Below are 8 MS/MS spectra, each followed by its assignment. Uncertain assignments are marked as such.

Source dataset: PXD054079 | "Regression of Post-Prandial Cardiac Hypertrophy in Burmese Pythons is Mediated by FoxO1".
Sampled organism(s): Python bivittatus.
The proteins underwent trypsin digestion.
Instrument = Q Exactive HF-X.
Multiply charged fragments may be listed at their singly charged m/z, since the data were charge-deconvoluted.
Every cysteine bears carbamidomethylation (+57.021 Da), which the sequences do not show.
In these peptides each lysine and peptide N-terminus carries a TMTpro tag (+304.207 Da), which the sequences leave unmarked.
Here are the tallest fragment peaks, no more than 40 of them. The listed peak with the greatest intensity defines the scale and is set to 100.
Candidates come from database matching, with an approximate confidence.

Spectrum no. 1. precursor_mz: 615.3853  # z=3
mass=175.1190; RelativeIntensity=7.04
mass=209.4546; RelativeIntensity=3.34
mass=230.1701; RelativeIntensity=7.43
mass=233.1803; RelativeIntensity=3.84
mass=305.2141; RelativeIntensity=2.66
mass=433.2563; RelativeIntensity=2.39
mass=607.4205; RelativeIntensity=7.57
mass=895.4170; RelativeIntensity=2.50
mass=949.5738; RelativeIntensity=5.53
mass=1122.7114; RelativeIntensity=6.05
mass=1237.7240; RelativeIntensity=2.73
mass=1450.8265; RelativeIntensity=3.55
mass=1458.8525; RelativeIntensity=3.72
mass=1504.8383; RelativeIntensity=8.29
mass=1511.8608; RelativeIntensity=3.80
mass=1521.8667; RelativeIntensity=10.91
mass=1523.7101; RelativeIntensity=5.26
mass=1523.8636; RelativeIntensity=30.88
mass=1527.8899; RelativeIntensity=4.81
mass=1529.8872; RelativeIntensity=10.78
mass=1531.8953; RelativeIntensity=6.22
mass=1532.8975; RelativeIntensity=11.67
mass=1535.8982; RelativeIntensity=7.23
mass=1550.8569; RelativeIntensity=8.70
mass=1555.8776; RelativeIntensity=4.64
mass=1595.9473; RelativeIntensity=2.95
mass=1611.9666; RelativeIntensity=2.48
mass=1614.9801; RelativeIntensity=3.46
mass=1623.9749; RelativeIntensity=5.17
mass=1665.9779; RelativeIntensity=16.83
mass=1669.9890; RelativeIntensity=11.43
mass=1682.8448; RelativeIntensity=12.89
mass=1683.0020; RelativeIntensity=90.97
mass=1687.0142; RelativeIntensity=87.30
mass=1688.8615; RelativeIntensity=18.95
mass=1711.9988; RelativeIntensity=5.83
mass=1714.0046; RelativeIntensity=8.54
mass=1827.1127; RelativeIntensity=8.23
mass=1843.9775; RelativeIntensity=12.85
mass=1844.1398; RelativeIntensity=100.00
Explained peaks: 175.1190 is y1+, 305.2141 is cleaved tag, 433.2563 is y4++, 607.4205 is y2+, 1237.7240 is b5+, 1844.1398 is parent+
ID: LKEEEKR
Confidence: 0.30
Alternative assignments: KLEEEKR, probability 0.20; EKIEEKR, probability 0.10; anything else, probability 0.40

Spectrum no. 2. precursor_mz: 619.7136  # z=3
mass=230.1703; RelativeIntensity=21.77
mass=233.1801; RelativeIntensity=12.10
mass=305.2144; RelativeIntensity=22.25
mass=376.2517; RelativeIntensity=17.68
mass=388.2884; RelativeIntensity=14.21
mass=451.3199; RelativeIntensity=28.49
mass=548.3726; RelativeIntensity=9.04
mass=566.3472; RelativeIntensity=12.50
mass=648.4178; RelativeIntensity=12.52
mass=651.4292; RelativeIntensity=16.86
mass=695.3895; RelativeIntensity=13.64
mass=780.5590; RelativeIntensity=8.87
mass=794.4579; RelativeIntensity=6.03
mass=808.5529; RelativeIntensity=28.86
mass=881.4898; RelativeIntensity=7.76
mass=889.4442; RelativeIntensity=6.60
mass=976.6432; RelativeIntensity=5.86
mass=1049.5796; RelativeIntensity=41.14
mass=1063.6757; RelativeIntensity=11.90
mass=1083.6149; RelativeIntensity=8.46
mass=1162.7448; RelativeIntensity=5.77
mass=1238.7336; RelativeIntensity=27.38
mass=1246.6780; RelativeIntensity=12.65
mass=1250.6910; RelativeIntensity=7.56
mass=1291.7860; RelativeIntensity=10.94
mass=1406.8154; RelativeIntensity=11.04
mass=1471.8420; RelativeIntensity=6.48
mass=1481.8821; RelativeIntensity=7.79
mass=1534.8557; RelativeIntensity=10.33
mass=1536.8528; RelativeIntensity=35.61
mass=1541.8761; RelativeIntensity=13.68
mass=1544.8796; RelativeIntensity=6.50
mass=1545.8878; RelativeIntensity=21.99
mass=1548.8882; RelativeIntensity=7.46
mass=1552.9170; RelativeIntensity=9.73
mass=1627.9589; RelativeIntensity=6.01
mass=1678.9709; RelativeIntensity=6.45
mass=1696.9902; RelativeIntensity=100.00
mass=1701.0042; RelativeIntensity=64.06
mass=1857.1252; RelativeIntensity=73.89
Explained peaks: 305.2144 is cleaved tag, 376.2517 is b1+, 451.3199 is y1+, 566.3472 is y2+, 695.3895 is y3+, 780.5590 is a2+, 794.4579 is y4+, 808.5529 is b2+, 881.4898 is y5+, 976.6432 is b4+, 1049.5796 is y7+, 1063.6757 is b5+, 1162.7448 is b6+, 1291.7860 is b7+, 1406.8154 is b8+, 1481.8821 is y8+, 1857.1252 is parent+
ID: AKPASVEDK
Confidence: 0.99
Alternative assignments: n/a

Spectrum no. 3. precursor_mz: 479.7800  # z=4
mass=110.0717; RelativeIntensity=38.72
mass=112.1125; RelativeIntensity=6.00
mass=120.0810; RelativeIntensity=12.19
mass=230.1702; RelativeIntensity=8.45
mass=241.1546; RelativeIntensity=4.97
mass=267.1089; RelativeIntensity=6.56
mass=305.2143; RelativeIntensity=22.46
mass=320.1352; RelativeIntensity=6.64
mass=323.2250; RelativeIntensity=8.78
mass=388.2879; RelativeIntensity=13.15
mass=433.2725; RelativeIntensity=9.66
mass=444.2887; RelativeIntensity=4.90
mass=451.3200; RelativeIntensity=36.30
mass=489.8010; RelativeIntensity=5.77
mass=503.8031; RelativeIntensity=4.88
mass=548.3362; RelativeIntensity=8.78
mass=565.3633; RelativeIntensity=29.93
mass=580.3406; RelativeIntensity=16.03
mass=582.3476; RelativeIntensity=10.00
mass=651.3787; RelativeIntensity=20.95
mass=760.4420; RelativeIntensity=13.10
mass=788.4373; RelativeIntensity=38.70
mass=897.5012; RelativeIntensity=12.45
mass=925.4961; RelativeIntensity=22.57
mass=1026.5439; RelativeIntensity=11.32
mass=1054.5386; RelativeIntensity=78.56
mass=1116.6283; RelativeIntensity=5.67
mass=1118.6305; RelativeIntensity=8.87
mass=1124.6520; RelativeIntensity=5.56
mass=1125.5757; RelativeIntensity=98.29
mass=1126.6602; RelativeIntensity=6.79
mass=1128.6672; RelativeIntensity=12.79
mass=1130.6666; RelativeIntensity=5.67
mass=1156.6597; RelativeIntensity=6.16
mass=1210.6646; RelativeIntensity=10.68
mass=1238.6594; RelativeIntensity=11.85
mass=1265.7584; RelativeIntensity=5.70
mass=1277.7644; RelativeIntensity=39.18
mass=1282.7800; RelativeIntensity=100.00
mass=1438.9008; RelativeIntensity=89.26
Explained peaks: 110.0717 is Imm-H, 120.0810 is Imm-F, 267.1089 is int(HE), 305.2143 is cleaved tag, 451.3200 is y1+, 548.3362 is y2-NH3+, 565.3633 is y2+, 580.3406 is b2+, 651.3787 is b3+, 760.4420 is a4+, 788.4373 is b4+, 897.5012 is a5+, 925.4961 is b5+, 1026.5439 is a6+, 1054.5386 is b6+, 1125.5757 is b7+, 1128.6672 is y7+, 1210.6646 is a8+, 1238.6594 is b8+
ID: FQAHHEAILNK
Confidence: 0.99
Alternative assignments: n/a

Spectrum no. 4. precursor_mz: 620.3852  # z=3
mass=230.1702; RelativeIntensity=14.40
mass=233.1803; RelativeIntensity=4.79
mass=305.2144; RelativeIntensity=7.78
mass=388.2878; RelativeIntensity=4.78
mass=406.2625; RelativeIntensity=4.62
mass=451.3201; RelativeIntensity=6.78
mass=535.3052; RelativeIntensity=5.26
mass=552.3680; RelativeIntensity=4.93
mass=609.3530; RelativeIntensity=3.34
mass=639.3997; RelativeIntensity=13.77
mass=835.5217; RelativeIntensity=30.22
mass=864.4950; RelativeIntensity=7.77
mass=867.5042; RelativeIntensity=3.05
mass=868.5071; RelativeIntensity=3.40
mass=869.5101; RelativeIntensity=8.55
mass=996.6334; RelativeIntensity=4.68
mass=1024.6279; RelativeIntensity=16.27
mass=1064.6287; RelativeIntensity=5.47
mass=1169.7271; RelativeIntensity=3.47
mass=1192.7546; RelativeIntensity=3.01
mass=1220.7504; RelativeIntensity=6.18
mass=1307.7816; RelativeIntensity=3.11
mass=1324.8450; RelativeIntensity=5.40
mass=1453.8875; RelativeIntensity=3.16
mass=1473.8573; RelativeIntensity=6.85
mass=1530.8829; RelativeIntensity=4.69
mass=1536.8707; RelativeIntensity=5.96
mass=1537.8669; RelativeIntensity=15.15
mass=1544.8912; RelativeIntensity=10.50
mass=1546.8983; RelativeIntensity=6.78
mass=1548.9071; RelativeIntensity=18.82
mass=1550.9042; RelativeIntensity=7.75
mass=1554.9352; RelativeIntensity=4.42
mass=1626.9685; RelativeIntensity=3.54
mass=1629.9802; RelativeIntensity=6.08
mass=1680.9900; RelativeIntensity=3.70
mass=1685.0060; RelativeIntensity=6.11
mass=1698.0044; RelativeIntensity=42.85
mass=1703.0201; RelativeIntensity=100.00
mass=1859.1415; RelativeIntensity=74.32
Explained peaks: 305.2144 is cleaved tag, 406.2625 is b1+, 451.3201 is y1+, 535.3052 is b2+, 552.3680 is y2+, 639.3997 is y3+, 835.5217 is y5+, 996.6334 is a4+, 1024.6279 is b4+, 1192.7546 is a6+, 1220.7504 is b6+, 1307.7816 is b7+, 1324.8450 is y7+, 1453.8875 is y8+, 1859.1415 is parent+
ID: TEGKPVSTK
Confidence: 0.99
Alternative assignments: n/a

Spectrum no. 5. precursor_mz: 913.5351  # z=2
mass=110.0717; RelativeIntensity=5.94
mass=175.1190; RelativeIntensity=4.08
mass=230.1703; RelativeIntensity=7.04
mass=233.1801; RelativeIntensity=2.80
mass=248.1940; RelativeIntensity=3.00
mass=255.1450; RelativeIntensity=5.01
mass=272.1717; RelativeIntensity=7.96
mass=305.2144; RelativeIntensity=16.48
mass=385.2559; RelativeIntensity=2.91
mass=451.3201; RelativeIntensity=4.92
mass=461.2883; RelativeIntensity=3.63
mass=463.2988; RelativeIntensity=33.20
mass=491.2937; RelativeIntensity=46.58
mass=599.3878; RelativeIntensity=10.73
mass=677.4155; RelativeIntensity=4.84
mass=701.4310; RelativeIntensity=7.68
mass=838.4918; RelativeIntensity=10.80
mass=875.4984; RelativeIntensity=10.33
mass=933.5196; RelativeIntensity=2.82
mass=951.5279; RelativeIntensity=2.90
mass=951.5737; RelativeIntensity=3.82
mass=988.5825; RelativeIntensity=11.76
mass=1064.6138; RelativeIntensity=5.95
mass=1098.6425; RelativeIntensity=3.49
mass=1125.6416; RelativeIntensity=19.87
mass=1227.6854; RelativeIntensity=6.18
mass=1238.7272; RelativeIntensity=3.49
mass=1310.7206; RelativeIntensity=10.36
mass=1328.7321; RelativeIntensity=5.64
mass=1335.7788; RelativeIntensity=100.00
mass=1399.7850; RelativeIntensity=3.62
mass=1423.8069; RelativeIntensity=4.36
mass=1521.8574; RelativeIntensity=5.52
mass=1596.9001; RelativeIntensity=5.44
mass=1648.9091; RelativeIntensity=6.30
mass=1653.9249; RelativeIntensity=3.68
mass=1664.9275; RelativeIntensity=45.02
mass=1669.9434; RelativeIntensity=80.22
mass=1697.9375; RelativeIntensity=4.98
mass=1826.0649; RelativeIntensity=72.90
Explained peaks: 110.0717 is Imm-H, 175.1190 is y1+, 255.1450 is y2-NH3+, 272.1717 is y2+, 305.2144 is cleaved tag, 385.2559 is y3+, 461.2883 is int(PIHL), 463.2988 is a1+, 491.2937 is b1+, 599.3878 is y5+, 701.4310 is b3+, 838.4918 is b4+, 875.4984 is y7+, 951.5737 is b5+, 988.5825 is y8+, 1098.6425 is b6+, 1125.6416 is y9+, 1227.6854 is b7+, 1238.7272 is y10+, 1310.7206 is b8-H2O+, 1328.7321 is b8+, 1335.7788 is y11+, 1423.8069 is b9-H2O+, 1826.0649 is parent+
ID: WPIHLFETLLPR
Confidence: 0.99
Alternative assignments: n/a

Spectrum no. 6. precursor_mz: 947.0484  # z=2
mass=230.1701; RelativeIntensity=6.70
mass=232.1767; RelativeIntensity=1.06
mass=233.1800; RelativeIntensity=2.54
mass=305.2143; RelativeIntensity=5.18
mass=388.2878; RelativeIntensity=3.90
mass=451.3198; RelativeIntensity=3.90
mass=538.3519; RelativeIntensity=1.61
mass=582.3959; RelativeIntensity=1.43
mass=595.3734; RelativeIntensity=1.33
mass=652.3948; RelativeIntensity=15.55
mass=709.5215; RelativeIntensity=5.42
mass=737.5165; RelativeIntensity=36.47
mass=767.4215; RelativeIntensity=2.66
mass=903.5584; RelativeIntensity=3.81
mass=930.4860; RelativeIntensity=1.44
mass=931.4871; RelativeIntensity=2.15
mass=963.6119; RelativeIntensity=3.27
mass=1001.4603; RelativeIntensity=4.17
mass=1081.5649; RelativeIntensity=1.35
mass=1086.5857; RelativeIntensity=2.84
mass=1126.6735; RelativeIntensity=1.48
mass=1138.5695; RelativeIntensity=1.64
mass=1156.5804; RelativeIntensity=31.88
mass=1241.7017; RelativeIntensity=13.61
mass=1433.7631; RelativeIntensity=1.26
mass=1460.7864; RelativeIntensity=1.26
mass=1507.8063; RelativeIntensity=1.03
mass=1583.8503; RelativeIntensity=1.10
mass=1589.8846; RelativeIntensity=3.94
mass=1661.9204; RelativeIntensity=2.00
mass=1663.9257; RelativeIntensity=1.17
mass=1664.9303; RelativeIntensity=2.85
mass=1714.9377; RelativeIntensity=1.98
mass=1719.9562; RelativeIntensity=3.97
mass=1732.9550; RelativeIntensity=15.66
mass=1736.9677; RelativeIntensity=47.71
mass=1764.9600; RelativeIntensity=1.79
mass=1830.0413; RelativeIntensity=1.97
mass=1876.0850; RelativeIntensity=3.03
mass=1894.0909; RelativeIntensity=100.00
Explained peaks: 305.2143 is cleaved tag, 451.3198 is y1+, 538.3519 is y2+, 595.3734 is y3+, 652.3948 is y4+, 709.5215 is a1+, 737.5165 is b1+, 767.4215 is y5+, 930.4860 is y6+, 963.6119 is b3+, 1126.6735 is b4+, 1138.5695 is y8-H2O+, 1156.5804 is y8+, 1241.7017 is b5+
ID: KPEYDGGSK
Confidence: 0.99
Alternative assignments: n/a

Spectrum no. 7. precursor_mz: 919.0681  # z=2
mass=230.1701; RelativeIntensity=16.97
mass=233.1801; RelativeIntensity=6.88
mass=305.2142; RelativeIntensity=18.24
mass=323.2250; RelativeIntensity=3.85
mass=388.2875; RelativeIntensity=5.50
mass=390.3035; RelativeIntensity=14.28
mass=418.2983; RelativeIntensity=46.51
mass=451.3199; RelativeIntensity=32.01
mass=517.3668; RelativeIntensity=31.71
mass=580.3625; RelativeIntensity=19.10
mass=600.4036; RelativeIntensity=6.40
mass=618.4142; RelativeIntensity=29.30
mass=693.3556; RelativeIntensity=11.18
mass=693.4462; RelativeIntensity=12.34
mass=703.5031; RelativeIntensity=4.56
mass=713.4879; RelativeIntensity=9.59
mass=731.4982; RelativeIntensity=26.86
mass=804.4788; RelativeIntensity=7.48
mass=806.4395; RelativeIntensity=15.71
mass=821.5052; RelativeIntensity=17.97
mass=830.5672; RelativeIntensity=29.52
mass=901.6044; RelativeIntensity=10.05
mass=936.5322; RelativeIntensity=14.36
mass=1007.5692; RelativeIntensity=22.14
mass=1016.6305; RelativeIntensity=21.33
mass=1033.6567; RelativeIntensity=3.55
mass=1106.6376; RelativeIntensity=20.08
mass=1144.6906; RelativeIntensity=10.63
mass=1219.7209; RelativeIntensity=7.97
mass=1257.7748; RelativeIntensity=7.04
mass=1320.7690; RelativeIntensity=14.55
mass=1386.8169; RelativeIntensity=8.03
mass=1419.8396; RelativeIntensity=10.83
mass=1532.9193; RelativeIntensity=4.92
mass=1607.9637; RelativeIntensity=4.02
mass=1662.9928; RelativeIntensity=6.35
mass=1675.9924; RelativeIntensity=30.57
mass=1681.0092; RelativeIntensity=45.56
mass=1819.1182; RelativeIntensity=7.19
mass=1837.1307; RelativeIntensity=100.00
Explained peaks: 305.2142 is cleaved tag, 390.3035 is a1+, 418.2983 is b1+, 451.3199 is y1+, 517.3668 is b2+, 580.3625 is y2+, 600.4036 is b3-H2O+, 618.4142 is b3+, 693.4462 is y3+, 703.5031 is a4+, 713.4879 is b4-H2O+, 731.4982 is b4+, 804.4788 is y4-NH3+, 821.5052 is y4+, 830.5672 is b5+, 901.6044 is b6+, 936.5322 is y5+, 1007.5692 is y6+, 1016.6305 is b7+, 1106.6376 is y7+, 1144.6906 is b8+, 1219.7209 is y8+, 1257.7748 is b9+, 1320.7690 is y9+, 1386.8169 is b10+, 1419.8396 is y10+, 1837.1307 is parent+
ID: LVTIVADQLEK
Confidence: 0.99
Alternative assignments: n/a

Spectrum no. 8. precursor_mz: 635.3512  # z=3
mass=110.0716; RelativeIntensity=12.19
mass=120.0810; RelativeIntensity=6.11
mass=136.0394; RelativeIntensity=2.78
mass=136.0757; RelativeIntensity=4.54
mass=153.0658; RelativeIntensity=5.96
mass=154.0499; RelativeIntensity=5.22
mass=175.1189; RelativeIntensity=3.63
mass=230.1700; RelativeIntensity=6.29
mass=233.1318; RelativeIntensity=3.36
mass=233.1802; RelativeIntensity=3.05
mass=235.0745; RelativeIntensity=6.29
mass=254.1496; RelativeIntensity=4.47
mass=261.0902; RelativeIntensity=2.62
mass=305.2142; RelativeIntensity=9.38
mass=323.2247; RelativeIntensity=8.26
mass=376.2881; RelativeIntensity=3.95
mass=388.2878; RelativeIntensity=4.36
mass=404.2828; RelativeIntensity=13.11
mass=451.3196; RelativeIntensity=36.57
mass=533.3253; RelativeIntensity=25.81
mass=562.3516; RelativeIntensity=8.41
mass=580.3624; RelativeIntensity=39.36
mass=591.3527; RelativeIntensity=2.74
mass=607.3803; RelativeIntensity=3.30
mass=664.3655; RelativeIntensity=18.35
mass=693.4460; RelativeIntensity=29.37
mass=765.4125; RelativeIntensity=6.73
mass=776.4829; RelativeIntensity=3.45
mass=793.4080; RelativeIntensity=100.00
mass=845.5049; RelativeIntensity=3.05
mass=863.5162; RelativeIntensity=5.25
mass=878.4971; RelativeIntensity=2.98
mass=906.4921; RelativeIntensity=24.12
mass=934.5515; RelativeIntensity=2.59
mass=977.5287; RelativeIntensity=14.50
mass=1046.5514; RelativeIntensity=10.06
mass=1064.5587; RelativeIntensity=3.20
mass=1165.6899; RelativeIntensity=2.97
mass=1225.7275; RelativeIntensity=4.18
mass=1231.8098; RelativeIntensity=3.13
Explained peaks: 235.0745 is int(SM(ox)), 261.0902 is int(EM), 305.2142 is cleaved tag, 376.2881 is a1+, 404.2828 is b1+, 451.3196 is y1+, 533.3253 is b2+, 562.3516 is y2-H2O+, 580.3624 is y2+, 664.3655 is b3+, 693.4460 is y3+, 765.4125 is a4+, 776.4829 is y4-CH4SO+, 793.4080 is b4+, 863.5162 is y5-CH4SO+, 878.4971 is a5+, 906.4921 is b5+, 934.5515 is y6-CH4SO+, 977.5287 is b6+, 1046.5514 is b7-H2O+, 1064.5587 is b7+
ID: VEMEIASM(ox)LEK
Confidence: 0.99
Alternative assignments: n/a